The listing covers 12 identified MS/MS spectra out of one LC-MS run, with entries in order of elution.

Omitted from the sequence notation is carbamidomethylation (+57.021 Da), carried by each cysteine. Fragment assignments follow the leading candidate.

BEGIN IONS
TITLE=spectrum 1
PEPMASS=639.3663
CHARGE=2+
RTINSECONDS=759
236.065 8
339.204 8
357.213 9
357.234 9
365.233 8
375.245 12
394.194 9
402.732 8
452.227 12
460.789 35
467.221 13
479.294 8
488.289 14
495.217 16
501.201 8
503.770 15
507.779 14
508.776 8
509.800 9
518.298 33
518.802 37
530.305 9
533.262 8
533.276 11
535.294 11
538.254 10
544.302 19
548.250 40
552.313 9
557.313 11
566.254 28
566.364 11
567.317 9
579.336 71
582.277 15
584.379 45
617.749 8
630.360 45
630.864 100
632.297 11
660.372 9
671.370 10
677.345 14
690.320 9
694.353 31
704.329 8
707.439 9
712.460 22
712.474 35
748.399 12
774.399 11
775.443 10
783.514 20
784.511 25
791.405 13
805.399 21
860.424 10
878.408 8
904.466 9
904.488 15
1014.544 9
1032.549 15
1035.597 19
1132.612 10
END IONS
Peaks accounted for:
internal PIQ	339.204
y_3-NH3	357.213
internal DHAK	452.227
y_8++	460.789
b_4	495.217
b_9-H2O++	507.779
y_9++	518.298
y_9++ 13C	518.802
b_5-H2O	548.250
b_10-H2O++	557.313
b_5	566.254
y_5	584.379
p-H2O++	630.360
b_6	694.353
y_6	712.474
y_7	783.514
b_7	791.405
b_8	904.488
b_9-H2O	1014.544
b_9	1032.549
y_9	1035.597
Top candidate: ELDHAKPIQVK 0.99

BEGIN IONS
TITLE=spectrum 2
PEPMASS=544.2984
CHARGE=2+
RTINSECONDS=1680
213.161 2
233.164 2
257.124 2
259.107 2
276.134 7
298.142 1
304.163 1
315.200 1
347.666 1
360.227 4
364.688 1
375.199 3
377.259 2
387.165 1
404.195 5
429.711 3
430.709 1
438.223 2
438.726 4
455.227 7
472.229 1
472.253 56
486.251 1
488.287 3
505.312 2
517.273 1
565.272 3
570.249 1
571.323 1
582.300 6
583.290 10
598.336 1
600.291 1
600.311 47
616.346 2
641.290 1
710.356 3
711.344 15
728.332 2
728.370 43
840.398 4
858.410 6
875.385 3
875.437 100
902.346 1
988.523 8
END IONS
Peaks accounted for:
b_2	213.161
internal QQ	257.124
internal FQ	276.134
internal PAE	298.142
y_2	304.163
b_3	360.227
y_6++	364.688
y_3	375.199
internal FQQ	404.195
y_7-NH3++	429.711
y_7++	438.223
y_4-NH3	455.227
y_4	472.253
y_8-NH3++	486.251
b_4	488.287
y_5-H2O	582.300
y_5-NH3	583.290
b_5-H2O	598.336
y_5	600.311
b_5	616.346
y_6-H2O	710.356
y_6-NH3	711.344
y_6	728.370
y_7-NH3	858.410
y_7	875.437
y_8	988.523
Top candidate: VIFQQPAER 0.99

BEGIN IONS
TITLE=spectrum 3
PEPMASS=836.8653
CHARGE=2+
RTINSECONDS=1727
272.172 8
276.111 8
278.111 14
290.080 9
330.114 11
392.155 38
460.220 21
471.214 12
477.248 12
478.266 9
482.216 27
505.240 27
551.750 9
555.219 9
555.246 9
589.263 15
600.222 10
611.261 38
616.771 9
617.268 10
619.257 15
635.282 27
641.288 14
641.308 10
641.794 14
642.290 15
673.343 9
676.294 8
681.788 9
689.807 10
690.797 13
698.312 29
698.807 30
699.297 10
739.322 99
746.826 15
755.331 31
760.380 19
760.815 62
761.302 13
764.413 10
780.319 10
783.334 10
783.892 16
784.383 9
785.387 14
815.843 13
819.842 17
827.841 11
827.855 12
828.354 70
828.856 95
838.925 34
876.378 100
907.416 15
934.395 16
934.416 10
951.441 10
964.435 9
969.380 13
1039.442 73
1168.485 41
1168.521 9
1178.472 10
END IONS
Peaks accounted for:
b_2	278.111
internal EC	290.080
b_3	392.155
a_4	477.248
y_3	482.216
b_4	505.240
y_4	611.261
y_9++	641.288
y_9++ 13C	641.794
y_9++ 13C2	642.290
y_10-NH3++	689.807
y_10++	698.312
y_5	739.322
y_11-NH3++	746.826
y_11++	755.331
b_6-NH3	780.319
p-H2O++	827.855
p-NH3++	828.354
p-NH3++ 13C	828.856
y_6	876.378
b_7	934.416
y_7	1039.442
y_8	1168.485
Top candidate: YNNLEYHQECFR 0.99

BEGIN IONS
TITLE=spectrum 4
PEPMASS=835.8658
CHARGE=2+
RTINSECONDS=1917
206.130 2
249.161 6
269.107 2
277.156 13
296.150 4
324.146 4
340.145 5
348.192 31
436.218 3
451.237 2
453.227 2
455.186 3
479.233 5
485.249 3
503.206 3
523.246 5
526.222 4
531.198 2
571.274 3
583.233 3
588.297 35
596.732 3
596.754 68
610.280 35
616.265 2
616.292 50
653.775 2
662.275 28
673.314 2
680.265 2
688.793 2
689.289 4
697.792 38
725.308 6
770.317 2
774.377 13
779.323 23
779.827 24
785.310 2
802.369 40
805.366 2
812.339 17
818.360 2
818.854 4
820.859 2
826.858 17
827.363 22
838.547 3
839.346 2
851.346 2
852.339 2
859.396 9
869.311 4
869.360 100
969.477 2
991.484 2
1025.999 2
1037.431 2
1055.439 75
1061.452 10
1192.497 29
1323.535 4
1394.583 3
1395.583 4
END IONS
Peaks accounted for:
a_2	249.161
internal MH	269.107
b_2	277.156
internal HW-CO	296.150
internal HW	324.146
internal AMH	340.145
b_3	348.192
y_4	436.218
a_4	451.237
internal MHW	455.186
b_4	479.233
internal YAMH	503.206
y_5	523.246
internal AMHW	526.222
a_5	588.297
y_11++	596.754
y_6	610.280
b_5	616.292
y_12++	662.275
y_13-H2O++	688.793
y_13++	697.792
y_7	725.308
y_14-H2O++	770.317
a_6	774.377
y_14++	779.323
y_14++ 13C	779.827
b_6	802.369
y_8	812.339
p-H2O++	826.858
p-H2O++ 13C	827.363
y_9-H2O	851.346
y_9-NH3	852.339
b_7	859.396
y_9	869.360
y_10-H2O	1037.431
y_10	1055.439
b_9	1061.452
y_11	1192.497
y_12	1323.535
y_13	1394.583
y_13 13C	1395.583
Top candidate: IYAMHWGSDSSSSSR 0.99

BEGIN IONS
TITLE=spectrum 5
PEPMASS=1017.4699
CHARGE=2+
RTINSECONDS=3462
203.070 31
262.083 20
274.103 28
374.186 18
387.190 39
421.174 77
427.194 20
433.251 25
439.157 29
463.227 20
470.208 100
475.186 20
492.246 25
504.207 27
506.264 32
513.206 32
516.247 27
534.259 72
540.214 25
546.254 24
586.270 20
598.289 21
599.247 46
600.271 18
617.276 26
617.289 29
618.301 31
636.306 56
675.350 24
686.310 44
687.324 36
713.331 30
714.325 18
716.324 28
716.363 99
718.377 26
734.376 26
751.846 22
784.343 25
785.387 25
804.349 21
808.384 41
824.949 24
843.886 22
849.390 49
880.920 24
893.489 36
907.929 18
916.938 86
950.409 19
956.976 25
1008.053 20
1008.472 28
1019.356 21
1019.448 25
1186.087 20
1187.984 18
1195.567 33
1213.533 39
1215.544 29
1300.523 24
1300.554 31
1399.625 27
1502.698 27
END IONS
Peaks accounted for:
b_2	203.070
b_3	274.103
b_4	421.174
y_3	470.208
a_5	506.264
b_5-H2O	516.247
b_5	534.259
y_4	599.247
b_6-H2O	617.289
b_7-H2O	716.363
b_7	734.376
y_6	849.390
y_14++	880.920
y_15-NH3++	907.929
p-H2O++	1008.472
y_9	1213.533
y_10	1300.554
y_11	1399.625
Top candidate: SDAFLTVSSNYHLECYK 0.99

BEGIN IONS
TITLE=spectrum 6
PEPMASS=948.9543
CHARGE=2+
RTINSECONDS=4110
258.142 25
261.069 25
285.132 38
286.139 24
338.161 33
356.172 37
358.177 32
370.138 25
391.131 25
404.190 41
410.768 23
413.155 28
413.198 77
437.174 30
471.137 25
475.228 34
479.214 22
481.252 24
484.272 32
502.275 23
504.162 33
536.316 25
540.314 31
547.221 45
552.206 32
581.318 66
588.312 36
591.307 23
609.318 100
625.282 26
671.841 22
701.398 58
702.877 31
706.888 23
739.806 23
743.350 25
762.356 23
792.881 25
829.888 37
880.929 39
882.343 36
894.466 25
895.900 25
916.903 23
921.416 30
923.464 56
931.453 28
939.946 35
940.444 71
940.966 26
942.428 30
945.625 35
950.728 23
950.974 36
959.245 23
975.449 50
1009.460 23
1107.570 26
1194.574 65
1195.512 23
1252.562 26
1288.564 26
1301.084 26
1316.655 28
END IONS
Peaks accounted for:
y_2-H2O	258.142
b_2	285.132
b_3-H2O	338.161
b_3	356.172
b_4	413.198
y_4	536.316
a_6	581.318
b_6-H2O	591.307
b_6	609.318
y_13-H2O++	762.356
y_7	923.464
p-H2O++	939.946
p-NH3++	940.444
y_10	1288.564
Top candidate: HFAGPVSYDCLNFLEK 0.90

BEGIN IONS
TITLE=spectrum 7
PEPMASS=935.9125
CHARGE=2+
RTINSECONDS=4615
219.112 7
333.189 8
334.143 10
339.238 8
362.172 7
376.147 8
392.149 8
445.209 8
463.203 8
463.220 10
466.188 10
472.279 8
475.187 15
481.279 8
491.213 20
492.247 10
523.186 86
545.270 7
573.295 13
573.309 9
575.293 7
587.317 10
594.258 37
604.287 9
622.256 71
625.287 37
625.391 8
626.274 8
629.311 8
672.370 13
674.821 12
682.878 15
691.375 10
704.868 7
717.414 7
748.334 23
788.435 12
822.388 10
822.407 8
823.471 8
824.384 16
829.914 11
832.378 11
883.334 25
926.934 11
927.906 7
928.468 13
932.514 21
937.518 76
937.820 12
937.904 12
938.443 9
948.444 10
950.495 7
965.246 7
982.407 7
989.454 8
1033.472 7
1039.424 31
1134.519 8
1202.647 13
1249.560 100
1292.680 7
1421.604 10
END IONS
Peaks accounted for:
internal FDV	362.172
internal PIGVN	481.279
internal EFDV	491.213
b_4	523.186
a_5	594.258
b_5	622.256
y_11++	625.287
y_12++	674.821
b_7	832.378
y_7	883.334
y_8	982.407
y_9	1039.424
y_11	1249.560
Top candidate: MEFDVPIGVNGDCFDR 0.90

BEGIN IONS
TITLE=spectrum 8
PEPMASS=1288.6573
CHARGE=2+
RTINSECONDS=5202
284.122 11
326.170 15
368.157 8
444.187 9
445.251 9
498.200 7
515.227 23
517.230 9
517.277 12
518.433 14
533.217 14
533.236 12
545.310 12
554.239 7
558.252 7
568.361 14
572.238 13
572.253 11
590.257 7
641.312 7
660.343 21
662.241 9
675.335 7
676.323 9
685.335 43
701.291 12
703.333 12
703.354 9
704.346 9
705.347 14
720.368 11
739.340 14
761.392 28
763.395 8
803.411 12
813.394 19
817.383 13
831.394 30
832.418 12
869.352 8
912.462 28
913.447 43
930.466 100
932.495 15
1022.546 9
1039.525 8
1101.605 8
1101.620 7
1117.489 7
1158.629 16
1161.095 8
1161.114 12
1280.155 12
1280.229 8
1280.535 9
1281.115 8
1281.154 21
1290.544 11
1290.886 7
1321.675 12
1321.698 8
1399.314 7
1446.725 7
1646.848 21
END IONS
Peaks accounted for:
internal PVE	326.170
b_4-H2O	368.157
y_4	445.251
b_5-H2O	515.227
b_5	533.236
b_6-H2O	572.253
b_6	590.257
y_6	660.343
b_7-H2O	685.335
b_7	703.333
y_7	761.392
b_8-H2O	813.394
b_8	831.394
b_9-H2O	912.462
b_9-NH3	913.447
b_9	930.466
y_20++	1022.546
y_11	1101.605
y_12	1158.629
p-NH3++	1280.155
y_13	1321.675
y_16	1646.848
Top candidate: EQGAFGIQVPVEYGGLGLTNTQAAR 0.90

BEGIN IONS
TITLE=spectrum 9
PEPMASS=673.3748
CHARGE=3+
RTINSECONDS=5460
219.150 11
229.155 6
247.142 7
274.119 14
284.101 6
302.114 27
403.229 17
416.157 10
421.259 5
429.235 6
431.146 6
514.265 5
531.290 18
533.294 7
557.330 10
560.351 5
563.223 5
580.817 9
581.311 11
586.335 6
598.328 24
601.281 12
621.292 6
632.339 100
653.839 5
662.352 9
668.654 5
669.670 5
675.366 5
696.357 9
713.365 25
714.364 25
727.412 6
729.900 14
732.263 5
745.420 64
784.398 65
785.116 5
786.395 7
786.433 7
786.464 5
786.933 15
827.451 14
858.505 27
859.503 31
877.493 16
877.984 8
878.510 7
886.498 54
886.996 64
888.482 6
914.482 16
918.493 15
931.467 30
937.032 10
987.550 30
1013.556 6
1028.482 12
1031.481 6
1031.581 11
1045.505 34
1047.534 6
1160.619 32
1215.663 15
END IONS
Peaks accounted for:
a_2	219.150
b_2	247.142
y_3	403.229
internal SLLD	429.235
y_4-NH3	514.265
y_4	531.290
b_5	560.351
b_10++	580.817
y_5	632.339
b_6	675.366
y_6-H2O	727.412
y_12++	729.900
y_6	745.420
y_13++	786.433
y_7	858.505
y_15-H2O++	877.493
y_15-NH3++	877.984
y_15++	886.498
y_15++ 13C	886.996
b_8	918.493
y_8	987.550
b_9-H2O	1013.556
b_9	1031.581
b_10	1160.619
y_10	1215.663
Top candidate: FVSLLDKDIEILTQEVR 0.99

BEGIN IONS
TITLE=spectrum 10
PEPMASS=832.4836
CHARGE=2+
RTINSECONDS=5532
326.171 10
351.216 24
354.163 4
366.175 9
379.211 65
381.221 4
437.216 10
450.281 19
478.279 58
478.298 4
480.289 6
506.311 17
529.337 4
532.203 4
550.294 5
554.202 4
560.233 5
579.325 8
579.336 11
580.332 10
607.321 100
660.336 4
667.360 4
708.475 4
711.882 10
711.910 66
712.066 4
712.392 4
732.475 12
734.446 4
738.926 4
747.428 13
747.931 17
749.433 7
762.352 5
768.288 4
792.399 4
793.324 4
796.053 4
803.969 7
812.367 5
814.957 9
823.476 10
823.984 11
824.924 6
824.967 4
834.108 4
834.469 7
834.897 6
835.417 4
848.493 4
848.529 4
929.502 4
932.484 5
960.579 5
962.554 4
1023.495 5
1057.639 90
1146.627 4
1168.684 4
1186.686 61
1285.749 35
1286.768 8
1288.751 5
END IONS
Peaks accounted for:
internal VEP	326.171
a_4	351.216
internal HVE	366.175
b_4	379.211
internal AHVE	437.216
a_5	450.281
b_5	478.279
y_4	506.311
a_6	579.325
b_6	607.321
y_12++	711.910
y_6	732.475
y_13-NH3++	738.926
y_13++	747.428
y_13++ 13C	747.931
y_14++	803.969
p-H2O++	823.476
p-H2O++ 13C	823.984
b_9	932.484
y_8	960.579
y_9	1057.639
y_10-H2O	1168.684
y_10	1186.686
y_11	1285.749
Top candidate: GLAHVEPLDIIALFR 0.99

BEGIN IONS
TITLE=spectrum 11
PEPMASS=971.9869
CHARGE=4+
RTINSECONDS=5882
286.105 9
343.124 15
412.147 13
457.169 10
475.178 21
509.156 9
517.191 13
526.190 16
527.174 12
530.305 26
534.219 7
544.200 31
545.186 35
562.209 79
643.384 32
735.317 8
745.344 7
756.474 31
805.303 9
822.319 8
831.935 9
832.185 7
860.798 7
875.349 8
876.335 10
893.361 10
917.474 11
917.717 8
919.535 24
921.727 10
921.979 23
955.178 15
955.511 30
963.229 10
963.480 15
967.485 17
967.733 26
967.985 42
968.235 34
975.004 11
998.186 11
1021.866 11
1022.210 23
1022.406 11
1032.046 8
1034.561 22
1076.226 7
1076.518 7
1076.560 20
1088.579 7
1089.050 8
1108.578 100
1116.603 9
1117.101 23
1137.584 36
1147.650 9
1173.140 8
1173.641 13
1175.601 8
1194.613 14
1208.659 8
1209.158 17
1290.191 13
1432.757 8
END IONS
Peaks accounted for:
b_3-H2O	286.105
b_4-H2O	343.124
b_5-H2O	457.169
b_5	475.178
y_4	530.305
a_6	534.219
b_6-H2O	544.200
b_6-NH3	545.186
b_6	562.209
y_5	643.384
y_6	756.474
b_8-NH3	805.303
b_8	822.319
b_9-H2O	875.349
b_9-NH3	876.335
b_9	893.361
y_7	919.535
y_27+++	955.178
y_27+++ 13C	955.511
p-H2O++++	967.485
p-NH3++++	967.733
p-NH3++++ 13C	967.985
p-NH3++++ 13C2	968.235
y_17++	975.004
y_28+++	998.186
y_29+++	1021.866
y_29+++ 13C	1022.210
b_10	1022.406
y_8	1034.561
y_30+++	1076.226
y_30+++ 13C	1076.560
y_31+++	1108.578
y_20++	1116.603
y_20++ 13C	1117.101
y_32+++	1137.584
y_9	1147.650
y_21++	1173.140
y_21++ 13C	1173.641
y_33+++	1175.601
y_34+++	1194.613
y_22++	1208.659
y_22++ 13C	1209.158
y_23++	1290.191
Top candidate: DSTGNSPYAEGGGLYALGLIHANHGGDIIDYLINQLR 0.99

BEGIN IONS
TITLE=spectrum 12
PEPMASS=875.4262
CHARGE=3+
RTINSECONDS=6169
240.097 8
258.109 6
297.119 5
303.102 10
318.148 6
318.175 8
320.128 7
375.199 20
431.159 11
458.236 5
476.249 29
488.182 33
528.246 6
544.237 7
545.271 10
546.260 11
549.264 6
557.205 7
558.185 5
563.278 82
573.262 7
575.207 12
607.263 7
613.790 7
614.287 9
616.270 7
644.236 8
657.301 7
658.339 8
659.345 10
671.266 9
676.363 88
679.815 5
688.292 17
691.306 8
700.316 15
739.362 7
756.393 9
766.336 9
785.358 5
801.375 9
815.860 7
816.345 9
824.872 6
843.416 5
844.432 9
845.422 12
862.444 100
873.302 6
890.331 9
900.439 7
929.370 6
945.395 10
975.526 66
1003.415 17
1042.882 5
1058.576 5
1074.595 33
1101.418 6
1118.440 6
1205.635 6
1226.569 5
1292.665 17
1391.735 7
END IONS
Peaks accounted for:
internal EQ-H2O	240.097
internal EQ	258.109
internal VSM	318.148
y_3	318.175
y_4	375.199
y_5-H2O	458.236
y_5	476.249
y_6-H2O	545.271
y_6	563.278
y_7	676.363
y_8-H2O	844.432
y_8-NH3	845.422
y_8	862.444
y_9	975.526
y_10	1074.595
y_11	1205.635
y_12	1292.665
y_13	1391.735
Top candidate: MEQTTSNNLDVVSMVIWLSTGNGK 0.90

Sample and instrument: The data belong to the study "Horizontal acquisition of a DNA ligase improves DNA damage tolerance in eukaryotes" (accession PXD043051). The analysed material came from Adineta vaga. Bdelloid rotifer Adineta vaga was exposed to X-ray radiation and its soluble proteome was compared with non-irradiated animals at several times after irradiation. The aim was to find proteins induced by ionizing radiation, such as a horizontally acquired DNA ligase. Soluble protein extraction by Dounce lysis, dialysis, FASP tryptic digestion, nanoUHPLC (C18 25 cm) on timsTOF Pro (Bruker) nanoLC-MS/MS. Recorded for this sample: material: whole animal soluble protein extract. Digestion of the proteins employed trypsin. Acquisition was done on timsTOF Pro.